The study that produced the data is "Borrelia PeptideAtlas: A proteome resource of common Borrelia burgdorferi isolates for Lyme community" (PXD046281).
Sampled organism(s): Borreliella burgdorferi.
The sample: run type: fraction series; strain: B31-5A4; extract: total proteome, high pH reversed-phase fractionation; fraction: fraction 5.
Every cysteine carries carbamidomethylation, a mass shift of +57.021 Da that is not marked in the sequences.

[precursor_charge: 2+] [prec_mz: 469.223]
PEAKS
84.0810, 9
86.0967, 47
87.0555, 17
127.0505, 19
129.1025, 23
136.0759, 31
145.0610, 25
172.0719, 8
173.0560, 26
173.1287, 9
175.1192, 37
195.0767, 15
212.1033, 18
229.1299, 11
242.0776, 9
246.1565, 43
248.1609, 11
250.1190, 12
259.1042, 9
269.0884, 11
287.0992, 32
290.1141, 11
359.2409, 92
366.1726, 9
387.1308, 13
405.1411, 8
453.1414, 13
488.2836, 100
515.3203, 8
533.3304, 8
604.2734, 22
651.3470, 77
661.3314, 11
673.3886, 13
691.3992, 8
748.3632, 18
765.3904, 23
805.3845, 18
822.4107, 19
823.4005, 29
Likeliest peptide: N[Deamidated]GNYEIAR
Est. probability: 0.98
Alternatives: nothing close
Molecular formula: C39H60N12O15
Matched intensity: 70%
Cleavages seen: 7 of 7
Measured neutral mass: 936.431 Da
Labelled peaks:
488.2836,y4
359.2409,y3
651.3470,y5
86.0967,immonium L/I
246.1565,y2
175.1192,y1
287.0992,b3
136.0759,immonium Y
173.0560,b2
145.0610,a2
765.3904,y6
822.4107,y7
748.3632,y6-NH3
805.3845,y7-NH3
87.0555,immonium N
269.0884,b3-H2O
229.1299,y2-NH3
259.1042,a3
172.0719,GN internal